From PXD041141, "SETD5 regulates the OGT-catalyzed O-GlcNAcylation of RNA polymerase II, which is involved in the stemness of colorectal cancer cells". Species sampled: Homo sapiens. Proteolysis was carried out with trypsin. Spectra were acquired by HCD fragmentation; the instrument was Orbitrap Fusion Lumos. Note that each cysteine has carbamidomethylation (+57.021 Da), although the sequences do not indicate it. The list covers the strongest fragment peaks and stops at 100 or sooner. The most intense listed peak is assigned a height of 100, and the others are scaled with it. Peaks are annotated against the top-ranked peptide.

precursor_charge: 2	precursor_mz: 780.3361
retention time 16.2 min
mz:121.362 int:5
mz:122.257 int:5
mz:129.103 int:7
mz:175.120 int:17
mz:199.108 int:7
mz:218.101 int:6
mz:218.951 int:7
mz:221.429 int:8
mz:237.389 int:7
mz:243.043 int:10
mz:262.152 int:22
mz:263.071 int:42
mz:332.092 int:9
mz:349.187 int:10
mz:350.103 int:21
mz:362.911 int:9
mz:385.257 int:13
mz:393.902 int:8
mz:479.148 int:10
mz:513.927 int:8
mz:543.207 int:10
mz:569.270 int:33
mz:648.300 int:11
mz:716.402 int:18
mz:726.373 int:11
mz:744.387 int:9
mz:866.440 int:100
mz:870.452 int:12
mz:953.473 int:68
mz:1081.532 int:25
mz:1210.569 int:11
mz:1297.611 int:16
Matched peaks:
y1 175.120
y2 262.152
b2 263.071
b3-H2O 332.092
y3 349.187
b3 350.103
b4 479.148
b5-CH4SO 543.207
y5 569.270
y8 866.440
y9 953.473
y10 1081.532
y11 1210.569
y12 1297.611
First choice: M[+15.9949]DSEQSPSIGYSSR [confident, 99%]
Modifications: oxidation on M1 | Theoretical neutral mass: 1558.6570 Da | Share of listed intensity explained: 71% | Bond coverage: 9 of 13 | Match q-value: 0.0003 | Organism: Homo sapiens